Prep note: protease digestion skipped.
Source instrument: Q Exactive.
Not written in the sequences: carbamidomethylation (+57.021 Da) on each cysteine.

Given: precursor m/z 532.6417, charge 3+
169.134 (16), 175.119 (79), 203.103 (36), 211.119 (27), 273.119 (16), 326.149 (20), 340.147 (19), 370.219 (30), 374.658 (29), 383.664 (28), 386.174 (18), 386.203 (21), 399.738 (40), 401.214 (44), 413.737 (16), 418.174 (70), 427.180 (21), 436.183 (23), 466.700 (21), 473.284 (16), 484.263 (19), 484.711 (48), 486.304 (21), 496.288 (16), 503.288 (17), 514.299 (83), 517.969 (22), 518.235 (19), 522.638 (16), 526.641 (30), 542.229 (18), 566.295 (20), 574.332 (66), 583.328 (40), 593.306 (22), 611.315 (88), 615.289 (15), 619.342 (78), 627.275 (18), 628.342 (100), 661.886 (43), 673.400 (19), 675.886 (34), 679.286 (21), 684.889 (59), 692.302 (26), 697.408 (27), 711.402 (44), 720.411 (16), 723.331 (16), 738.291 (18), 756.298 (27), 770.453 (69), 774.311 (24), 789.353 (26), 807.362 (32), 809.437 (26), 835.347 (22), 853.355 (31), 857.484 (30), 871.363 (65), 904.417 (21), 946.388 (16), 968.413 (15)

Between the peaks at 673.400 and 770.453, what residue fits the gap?
The gap comes to 97.053. The residue that fits is proline (P), residue mass 97.053.

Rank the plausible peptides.
ARQQVRSPVTNIAR, 99%

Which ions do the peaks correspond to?
y1	175.119
b2-NH3	211.119
b6 2+	370.219
b7 2+	413.737
y4	473.284
b4	484.263
b9-NH3 2+	503.288
p-H2O 3+	526.641
y5	574.332
b5	583.328
b11 2+	619.342
y6	673.400
b12 2+	675.886
y12 2+	684.889
b13 2+	711.402
y7	770.453
b7-NH3	809.437
y8	857.484

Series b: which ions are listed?
b4, b5, b6, b7, b11, b12 and b13.

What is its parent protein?
AP-2 complex subunit mu (Ap2m1, P84091, Mus musculus), residues 39 to 52.